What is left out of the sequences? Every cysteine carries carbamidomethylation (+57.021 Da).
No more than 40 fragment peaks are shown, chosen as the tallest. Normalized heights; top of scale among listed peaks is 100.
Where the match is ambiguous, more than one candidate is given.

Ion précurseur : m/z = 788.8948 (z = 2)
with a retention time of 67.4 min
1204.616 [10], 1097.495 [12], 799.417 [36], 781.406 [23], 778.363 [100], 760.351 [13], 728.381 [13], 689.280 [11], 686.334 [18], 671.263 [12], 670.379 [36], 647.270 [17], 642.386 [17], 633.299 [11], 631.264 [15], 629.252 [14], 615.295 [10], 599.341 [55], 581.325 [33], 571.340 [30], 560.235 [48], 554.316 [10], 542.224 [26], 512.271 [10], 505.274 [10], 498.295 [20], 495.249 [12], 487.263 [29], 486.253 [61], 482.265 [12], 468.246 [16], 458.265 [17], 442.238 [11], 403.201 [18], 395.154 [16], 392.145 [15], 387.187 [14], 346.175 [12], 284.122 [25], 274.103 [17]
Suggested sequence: TGDVLLAEPADFESL
Match confidence: 99%
Calculated mass: 1575.7668 Da | Share of listed intensity explained: 60% | Measured neutral mass: 1575.775 Da | Stretches of unproven order: T1-D3, P9-D11, F12-L15
Peak annotations:
- y7, 778.363
- b5, 486.253
- b6, 599.341
- internal PADFE, 560.235
- b8, 799.417
- b7, 670.379
- b6-H2O, 581.325
- internal PAD, 284.122
- b8-H2O, 781.406
- b3, 274.103
- internal PADFES, 647.270
- a7, 642.386
- b5-H2O, 468.246
- internal DFE, 392.145
- y7-H2O, 760.351
- y4, 495.249
- y11, 1204.616

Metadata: Sample from Homo sapiens. Conditions of this sample: strain: FreeStyle 293-F; material: cells; treatment: vehicle (DMSO); time: 10 min. The proteins underwent trypsin digestion.